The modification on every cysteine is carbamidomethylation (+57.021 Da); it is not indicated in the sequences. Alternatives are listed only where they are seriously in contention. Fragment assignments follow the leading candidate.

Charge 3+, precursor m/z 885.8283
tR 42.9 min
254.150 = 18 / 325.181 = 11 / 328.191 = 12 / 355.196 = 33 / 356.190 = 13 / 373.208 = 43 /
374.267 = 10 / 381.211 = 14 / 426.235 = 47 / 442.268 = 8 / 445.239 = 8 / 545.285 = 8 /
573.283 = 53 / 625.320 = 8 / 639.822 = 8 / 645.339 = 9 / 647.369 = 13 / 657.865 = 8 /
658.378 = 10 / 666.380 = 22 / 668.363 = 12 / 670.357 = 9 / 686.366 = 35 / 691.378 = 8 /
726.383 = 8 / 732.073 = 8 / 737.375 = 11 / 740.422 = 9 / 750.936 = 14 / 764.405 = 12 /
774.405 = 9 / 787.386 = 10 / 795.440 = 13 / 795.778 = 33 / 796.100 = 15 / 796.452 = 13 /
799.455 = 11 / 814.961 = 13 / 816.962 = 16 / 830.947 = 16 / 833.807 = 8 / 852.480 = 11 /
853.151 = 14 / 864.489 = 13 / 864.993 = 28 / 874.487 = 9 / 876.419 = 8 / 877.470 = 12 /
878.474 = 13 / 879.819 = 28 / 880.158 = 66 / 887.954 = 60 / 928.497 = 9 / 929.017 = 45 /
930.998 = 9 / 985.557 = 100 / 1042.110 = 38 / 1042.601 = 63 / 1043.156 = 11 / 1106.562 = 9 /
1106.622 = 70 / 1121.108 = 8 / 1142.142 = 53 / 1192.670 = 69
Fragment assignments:
647.369	y6
750.936	y14^2
814.961	y15^2 +Q
864.489	y16^2 +V
929.017	y17^2 +E
985.557	y18^2 +I
1042.110	y19^2 +I
1106.622	y20^2 +E
1142.142	y21^2 +A
1192.670	y22^2 +T
795.440	y22^3
373.208	b4
573.283	b6 +AE
686.366	b7 +I
799.455	b8 +I
928.497	b9 +E
254.150	b3-H2O
355.196	b4-H2O
426.235	b5-H2O
668.363	b7-H2O
658.378	a7
879.819	prec-H2O^3
880.158	prec-NH3^3
442.268	int KELA
795.778	y22^3+i
Match: TGLTAEIIEVQGIKELAELGTDKVK (probable, 90%)
Modifications: none
Formula: C117H203N29O40
Explained intensity: 61%
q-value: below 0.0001
Neutral mass: 2654.463 Da

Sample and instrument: Organism(s): Flavobacterium sp. F52. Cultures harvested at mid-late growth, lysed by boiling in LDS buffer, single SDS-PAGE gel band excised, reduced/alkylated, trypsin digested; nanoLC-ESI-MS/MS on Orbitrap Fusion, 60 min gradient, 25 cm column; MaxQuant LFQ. Conditions of this sample: strain: DSM2064 (UW101); material: whole cells; medium: minimal A medium with glucose. Proteolysis: trypsin. The instrument was Orbitrap Fusion.